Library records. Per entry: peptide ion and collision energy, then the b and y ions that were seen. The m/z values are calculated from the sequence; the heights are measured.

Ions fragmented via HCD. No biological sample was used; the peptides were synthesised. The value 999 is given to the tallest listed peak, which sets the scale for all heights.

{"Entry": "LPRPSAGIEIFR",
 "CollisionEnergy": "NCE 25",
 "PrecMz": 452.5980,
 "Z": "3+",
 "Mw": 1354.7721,
 "peak_list": {"175.1190": [107, "y1"], "184.1263": [2, "b3^2"], "211.1441": [13, "b2"], "218.1394": [16, "y3^2"], "276.1686": [12, "b5^2"], "282.6606": [14, "y4^2"], "311.6872": [26, "b6^2"], "322.1874": [159, "y2"], "339.2027": [41, "y5^2"], "340.1979": [117, "b7^2"], "367.2452": [13, "b3"], "367.7134": [7, "y6^2"], "396.7400": [64, "b8^2"], "435.2714": [362, "y3"], "461.2613": [69, "b9^2"], "495.2744": [9, "y9^2"], "517.8033": [3, "b10^2"], "551.3300": [40, "b5"], "564.3140": [783, "y4"], "573.3250": [82, "y10^2"], "621.8513": [999, "y11^2"], "677.3981": [54, "y5"], "679.3886": [689, "b7"], "734.4196": [76, "y6"], "792.4727": [166, "b8"], "805.4567": [8, "y7"], "892.4887": [2, "y8"], "921.5153": [57, "b9"], "989.5414": [16, "y9"]}}

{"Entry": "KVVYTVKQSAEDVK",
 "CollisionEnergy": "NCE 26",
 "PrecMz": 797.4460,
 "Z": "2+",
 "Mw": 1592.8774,
 "peak_list": {"147.1128": [165, "y1"], "228.1707": [148, "b2"], "246.1812": [839, "y2"], "327.2391": [288, "b3"], "361.2082": [184, "y3"], "490.3024": [195, "b4"], "552.7984": [32, "y10^2"], "561.2878": [66, "y5"], "591.3501": [129, "b5"], "617.3455": [44, "b11^2"], "634.3301": [152, "y11^2"], "648.3199": [153, "y6"], "674.8590": [539, "b12^2"], "683.8643": [999, "y12^2"], "690.4185": [324, "b6"], "724.3932": [445, "b13^2"], "733.3985": [591, "y13^2"], "776.3785": [298, "y7"], "818.5134": [134, "b7"], "904.4734": [500, "y8"], "946.5720": [104, "b8"], "1003.5419": [213, "y9"], "1033.6040": [50, "b9"], "1104.5895": [498, "y10"], "1233.6837": [111, "b11"], "1267.6528": [486, "y11"], "1348.7107": [484, "b12"], "1366.7213": [300, "y12"], "1447.7792": [116, "b13"]}}

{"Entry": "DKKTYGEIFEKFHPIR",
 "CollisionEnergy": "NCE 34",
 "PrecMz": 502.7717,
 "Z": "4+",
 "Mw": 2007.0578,
 "peak_list": {"175.1190": [584, "y1"], "193.1315": [208, "y3^2"], "244.1292": [81, "b2"], "261.6610": [92, "y4^2"], "288.2030": [184, "y2"], "335.1952": [47, "y5^2"], "358.5345": [117, "y8^3"], "372.2242": [38, "b3"], "385.2558": [848, "y3"], "396.2292": [143, "y9^3"], "399.2427": [265, "y6^2"], "411.7032": [130, "b7^2"], "439.2434": [16, "y10^3"], "458.2506": [46, "y11^3"], "463.7640": [271, "y7^2"], "468.2453": [94, "b8^2"], "473.2718": [55, "b4"], "522.3147": [421, "y4"], "537.2982": [999, "y8^2"], "546.2876": [43, "y13^3"], "588.9859": [105, "y14^3"], "593.8402": [272, "y9^2"], "636.3351": [24, "b5"], "658.3615": [65, "y10^2"], "669.3831": [226, "y5"], "686.8723": [150, "y11^2"], "693.3566": [39, "b6"], "768.4039": [56, "y12^2"], "797.4781": [90, "y6"], "818.9277": [27, "y13^2"], "822.3992": [169, "b7"], "926.5207": [48, "y7"], "935.4833": [22, "b8"]}}

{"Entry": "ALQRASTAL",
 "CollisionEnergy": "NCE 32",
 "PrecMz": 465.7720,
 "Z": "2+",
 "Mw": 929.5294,
 "peak_list": {"132.1019": [504, "y1"], "185.1284": [175, "b2"], "203.1390": [260, "y2"], "304.1867": [19, "y3"], "364.7061": [33, "b7^2"], "391.2187": [20, "y4"], "469.2881": [126, "b4"], "540.3253": [101, "b5"], "618.3569": [220, "y6"], "627.3573": [153, "b6"], "728.4050": [509, "b7"], "746.4155": [999, "y7"], "799.4421": [331, "b8"], "859.4996": [47, "y8"]}}

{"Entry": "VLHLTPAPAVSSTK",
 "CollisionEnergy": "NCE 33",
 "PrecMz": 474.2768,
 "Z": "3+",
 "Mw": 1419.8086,
 "peak_list": {"147.1128": [132, "y1"], "213.1598": [17, "b2"], "248.1605": [100, "y2"], "261.1501": [13, "y5^2"], "282.6788": [45, "b5^2"], "331.2052": [322, "b6^2"], "335.1925": [152, "y3"], "345.1951": [999, "y7^2"], "350.2187": [381, "b3"], "366.7238": [61, "b7^2"], "380.7136": [13, "y8^2"], "415.2502": [38, "b8^2"], "422.2245": [404, "y4"], "463.3027": [221, "b4"], "521.2930": [493, "y5"], "564.3504": [618, "b5"], "592.3301": [601, "y6"], "661.4032": [46, "b6"], "689.3828": [993, "y7"], "732.4403": [293, "b7"], "760.4199": [55, "y8"], "857.4727": [14, "y9"], "900.5302": [34, "b9"]}}

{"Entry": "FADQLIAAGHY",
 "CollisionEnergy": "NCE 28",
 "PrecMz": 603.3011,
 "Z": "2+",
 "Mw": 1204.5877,
 "peak_list": {"182.0812": [19, "y1"], "219.1128": [815, "b2"], "259.6215": [1, "y5^2"], "316.1635": [7, "y6^2"], "319.1401": [394, "y2"], "334.1397": [454, "b3"], "372.7056": [4, "y7^2"], "376.1616": [440, "y3"], "436.7349": [20, "y8^2"], "447.1987": [483, "y4"], "462.1983": [287, "b4"], "494.2484": [19, "y9^2"], "512.7642": [22, "b10^2"], "518.2358": [999, "y5"], "529.7669": [6, "y10^2"], "575.2824": [227, "b5"], "631.3198": [774, "y6"], "688.3665": [44, "b6"], "744.4039": [364, "y7"], "759.4036": [16, "b7"], "830.4407": [6, "b8"], "872.4625": [99, "y8"], "887.4622": [5, "b9"], "987.4894": [385, "y9"], "1024.5210": [5, "b10"], "1058.5265": [131, "y10"]}}

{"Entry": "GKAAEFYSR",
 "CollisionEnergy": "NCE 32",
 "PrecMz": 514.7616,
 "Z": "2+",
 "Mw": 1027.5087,
 "peak_list": {"175.1190": [52, "y1"], "186.1237": [354, "b2"], "257.1608": [110, "b3"], "262.1510": [34, "y2"], "328.1979": [44, "b4"], "425.2143": [56, "y3"], "457.2405": [14, "b5"], "486.2509": [60, "y8^2"], "572.2827": [217, "y4"], "604.3090": [12, "b6"], "701.3253": [229, "y5"], "767.3723": [4, "b7"], "772.3624": [468, "y6"], "843.3995": [999, "y7"], "854.4043": [5, "b8"]}}

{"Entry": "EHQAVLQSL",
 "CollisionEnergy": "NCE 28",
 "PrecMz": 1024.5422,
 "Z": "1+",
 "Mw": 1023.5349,
 "peak_list": {"267.1088": [270, "b2"], "347.1925": [21, "y3"], "395.1674": [431, "b3"], "460.2766": [34, "y4"], "466.2045": [627, "b4"], "565.2729": [999, "b5"], "678.3569": [628, "b6"], "758.4407": [67, "y7"], "806.4155": [461, "b7"], "893.4476": [221, "b8"], "895.4996": [47, "y8"]}}

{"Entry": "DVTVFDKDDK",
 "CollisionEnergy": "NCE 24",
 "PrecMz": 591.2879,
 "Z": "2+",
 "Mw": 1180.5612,
 "peak_list": {"147.1128": [127, "y1"], "215.1026": [424, "b2"], "262.1397": [760, "y2"], "316.1503": [413, "b3"], "377.1667": [52, "y3"], "384.1821": [22, "y6^2"], "415.2187": [113, "b4"], "433.7163": [101, "y7^2"], "484.2402": [999, "y8^2"], "505.2617": [214, "y4"], "533.7744": [211, "y9^2"], "562.2871": [41, "b5"], "620.2886": [217, "y5"], "677.3141": [19, "b6"], "767.3570": [918, "y6"], "866.4254": [427, "y7"], "920.4360": [721, "b8"], "967.4731": [811, "y8"], "1035.4629": [151, "b9"]}}

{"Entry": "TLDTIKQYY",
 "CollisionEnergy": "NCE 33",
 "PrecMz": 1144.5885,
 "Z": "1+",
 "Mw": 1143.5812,
 "peak_list": {"182.0812": [77, "y1"], "215.1390": [389, "b2"], "330.1660": [463, "b3"], "345.1445": [25, "y2"], "431.2137": [999, "b4"], "473.2031": [54, "y3"], "544.2977": [213, "b5"], "601.2980": [535, "y4"], "672.3926": [59, "b6"], "714.3821": [67, "y5"], "800.4512": [767, "b7"], "815.4298": [32, "y6"], "930.4567": [45, "y7"], "963.5146": [266, "b8"]}}

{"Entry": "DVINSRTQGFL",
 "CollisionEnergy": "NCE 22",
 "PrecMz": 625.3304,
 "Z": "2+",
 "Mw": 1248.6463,
 "peak_list": {"132.1019": [167, "y1"], "215.1026": [842, "b2"], "279.1703": [247, "y2"], "328.1867": [391, "b3"], "336.1918": [203, "y3"], "442.2296": [94, "b4"], "457.7382": [29, "b8^2"], "461.7407": [35, "y8^2"], "464.2504": [81, "y4"], "486.2489": [268, "b9^2"], "518.2827": [999, "y9^2"], "529.2617": [61, "b5"], "559.7831": [554, "b10^2"], "565.2980": [86, "y5"], "567.8170": [24, "y10^2"], "685.3628": [127, "b6"], "721.3992": [113, "y6"], "786.4105": [90, "b7"], "808.4312": [274, "y7"], "914.4690": [330, "b8"], "922.4741": [793, "y8"], "971.4905": [353, "b9"], "1035.5582": [370, "y9"], "1118.5588": [145, "b10"]}}

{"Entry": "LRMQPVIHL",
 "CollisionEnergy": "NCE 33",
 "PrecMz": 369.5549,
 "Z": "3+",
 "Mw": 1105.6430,
 "peak_list": {"132.1019": [101, "y1"], "269.1608": [999, "y2"], "270.1924": [526, "b2"], "289.6867": [64, "y5^2"], "382.2449": [265, "y3"], "401.2329": [254, "b3"], "481.3133": [115, "y4"], "529.2915": [304, "b4"], "578.3661": [102, "y5"]}}